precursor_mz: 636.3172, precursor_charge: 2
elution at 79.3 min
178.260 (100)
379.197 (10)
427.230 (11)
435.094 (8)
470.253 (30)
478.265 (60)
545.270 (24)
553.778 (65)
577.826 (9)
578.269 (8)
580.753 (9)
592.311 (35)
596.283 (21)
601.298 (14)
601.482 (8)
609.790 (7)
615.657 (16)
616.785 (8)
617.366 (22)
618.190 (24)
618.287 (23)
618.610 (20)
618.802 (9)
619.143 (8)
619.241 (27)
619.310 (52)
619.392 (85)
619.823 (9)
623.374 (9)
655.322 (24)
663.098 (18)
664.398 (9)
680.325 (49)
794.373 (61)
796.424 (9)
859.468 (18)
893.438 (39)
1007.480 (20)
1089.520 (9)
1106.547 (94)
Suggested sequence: AEPDGPLNVNVF (prob. 99%)
Modified residues: none; Elemental formula: C57H86N14O19; Mass error: +0.4 ppm; Explained intensity: 37%; Cleavages seen: 6 of 11; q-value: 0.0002; Taxon: Homo sapiens; Measured neutral mass: 1270.620 Da
Assignments: 379.197 = y3; 427.230 = int. NVNV; 478.265 = y4; 592.311 = y5; 680.325 = b7; 794.373 = b8; 859.468 = y8; 893.438 = b9; 1007.480 = b10; 1089.520 = b11-NH3; 1106.547 = b11

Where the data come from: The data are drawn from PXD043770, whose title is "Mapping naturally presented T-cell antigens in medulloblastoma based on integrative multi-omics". Taxonomy: Homo sapiens. Sample conditions: material: brain tumor tissue; clinical group: medulloblastoma; extract: HLA class I immunoprecipitation (W6/32). Digestion protocol: none (no protease). Fragmentation: CID; instrument: Orbitrap Fusion Lumos.